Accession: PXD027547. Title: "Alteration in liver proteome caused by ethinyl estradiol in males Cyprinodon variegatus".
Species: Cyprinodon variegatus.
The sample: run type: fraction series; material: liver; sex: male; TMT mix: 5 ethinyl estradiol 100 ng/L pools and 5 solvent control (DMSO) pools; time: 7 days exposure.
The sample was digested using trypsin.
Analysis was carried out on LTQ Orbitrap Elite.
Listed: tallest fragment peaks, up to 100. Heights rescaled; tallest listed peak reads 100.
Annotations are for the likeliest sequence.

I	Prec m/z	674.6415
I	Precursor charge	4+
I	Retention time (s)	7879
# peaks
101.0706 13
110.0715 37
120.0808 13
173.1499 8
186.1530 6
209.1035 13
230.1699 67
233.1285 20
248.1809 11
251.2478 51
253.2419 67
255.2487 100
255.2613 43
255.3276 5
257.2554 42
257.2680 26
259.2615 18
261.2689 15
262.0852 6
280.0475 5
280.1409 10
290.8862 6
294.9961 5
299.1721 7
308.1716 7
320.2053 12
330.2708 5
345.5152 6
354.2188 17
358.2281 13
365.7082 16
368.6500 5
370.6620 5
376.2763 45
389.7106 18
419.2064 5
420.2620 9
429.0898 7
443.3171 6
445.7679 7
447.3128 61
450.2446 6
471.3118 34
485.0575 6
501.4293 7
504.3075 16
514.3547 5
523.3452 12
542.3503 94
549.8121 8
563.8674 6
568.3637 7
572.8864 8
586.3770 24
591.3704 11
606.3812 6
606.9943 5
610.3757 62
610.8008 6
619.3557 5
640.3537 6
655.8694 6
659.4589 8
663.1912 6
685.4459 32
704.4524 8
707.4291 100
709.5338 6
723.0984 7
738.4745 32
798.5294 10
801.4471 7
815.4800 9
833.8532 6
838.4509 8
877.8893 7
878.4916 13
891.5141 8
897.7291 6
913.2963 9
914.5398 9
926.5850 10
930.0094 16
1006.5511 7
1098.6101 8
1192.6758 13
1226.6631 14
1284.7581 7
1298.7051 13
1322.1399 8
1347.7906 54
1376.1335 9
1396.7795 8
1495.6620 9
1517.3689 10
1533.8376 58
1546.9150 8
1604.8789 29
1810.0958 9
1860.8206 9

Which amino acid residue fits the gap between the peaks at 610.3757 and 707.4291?
Gap of 97.0534 observed, consistent with residue mass 97.0528 for proline (P).

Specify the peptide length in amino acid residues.
22 residues long.

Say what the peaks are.
y1 at 376.2763 | y2 at 447.3128 | y3 at 610.3757 | y4 at 707.4291 | y4++ at 354.2188 | b2 at 358.2281 | b3 at 471.3118 | b4 at 542.3503 | b6 at 738.4745 | b9 at 1098.6101 | b12 at 1396.7795 | b13 at 1533.8376 | b14 at 1604.8789 | b17-NH3++ at 930.0094 | a3 at 443.3171 | a4 at 514.3547 | internal HAA at 280.1409 | internal VQA at 299.1721 | internal AVH at 308.1716 | imm(Q) at 101.0706 | imm(H) at 110.0715 | whole tag at 230.1699

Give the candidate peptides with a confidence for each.
[+229.1629]-GAIAPVTC[+57.0215]VQAVHAAVTLPYAK[+229.1629] - very strong